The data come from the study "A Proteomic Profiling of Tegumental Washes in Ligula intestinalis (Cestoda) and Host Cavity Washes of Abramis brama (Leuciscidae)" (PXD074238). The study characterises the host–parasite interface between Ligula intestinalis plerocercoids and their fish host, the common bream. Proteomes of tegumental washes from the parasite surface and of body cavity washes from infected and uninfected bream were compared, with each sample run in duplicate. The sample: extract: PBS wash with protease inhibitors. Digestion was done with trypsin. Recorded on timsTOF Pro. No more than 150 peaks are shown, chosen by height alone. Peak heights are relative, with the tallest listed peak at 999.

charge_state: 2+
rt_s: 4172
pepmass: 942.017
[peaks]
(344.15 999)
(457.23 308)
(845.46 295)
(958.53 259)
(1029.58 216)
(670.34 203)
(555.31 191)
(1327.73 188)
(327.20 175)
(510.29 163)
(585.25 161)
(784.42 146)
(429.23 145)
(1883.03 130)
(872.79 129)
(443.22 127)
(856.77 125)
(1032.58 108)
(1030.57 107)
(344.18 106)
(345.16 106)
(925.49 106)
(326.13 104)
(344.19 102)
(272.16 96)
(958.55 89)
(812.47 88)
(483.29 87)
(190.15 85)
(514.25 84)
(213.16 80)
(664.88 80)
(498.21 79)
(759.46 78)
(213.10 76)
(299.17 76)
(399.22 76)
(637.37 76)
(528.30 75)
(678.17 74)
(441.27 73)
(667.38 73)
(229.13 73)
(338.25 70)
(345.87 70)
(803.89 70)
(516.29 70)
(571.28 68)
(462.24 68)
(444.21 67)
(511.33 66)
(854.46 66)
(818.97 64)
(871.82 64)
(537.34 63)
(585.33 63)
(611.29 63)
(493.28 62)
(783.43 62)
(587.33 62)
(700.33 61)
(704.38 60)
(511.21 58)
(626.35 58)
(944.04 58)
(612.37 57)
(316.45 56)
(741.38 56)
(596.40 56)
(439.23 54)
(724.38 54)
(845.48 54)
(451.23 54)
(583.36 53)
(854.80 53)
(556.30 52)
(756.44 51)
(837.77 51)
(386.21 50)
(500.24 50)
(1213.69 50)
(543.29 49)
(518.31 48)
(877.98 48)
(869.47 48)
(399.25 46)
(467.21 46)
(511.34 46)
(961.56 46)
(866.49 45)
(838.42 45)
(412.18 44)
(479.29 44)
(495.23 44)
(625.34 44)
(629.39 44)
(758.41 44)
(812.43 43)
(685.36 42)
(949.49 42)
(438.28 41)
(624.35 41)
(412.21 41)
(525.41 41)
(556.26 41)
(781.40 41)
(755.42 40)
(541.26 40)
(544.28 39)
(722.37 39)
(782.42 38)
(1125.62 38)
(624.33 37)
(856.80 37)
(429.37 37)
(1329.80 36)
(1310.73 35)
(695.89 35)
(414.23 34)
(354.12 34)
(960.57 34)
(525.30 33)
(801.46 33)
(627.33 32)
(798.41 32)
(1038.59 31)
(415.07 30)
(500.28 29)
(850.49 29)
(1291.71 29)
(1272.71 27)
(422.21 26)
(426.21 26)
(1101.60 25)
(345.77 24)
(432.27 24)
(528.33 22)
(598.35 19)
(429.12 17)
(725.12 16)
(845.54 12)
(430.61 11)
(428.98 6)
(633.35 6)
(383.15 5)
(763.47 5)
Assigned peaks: no ion series assigned
ID: unknown
Measured neutral mass: 1882.019 Da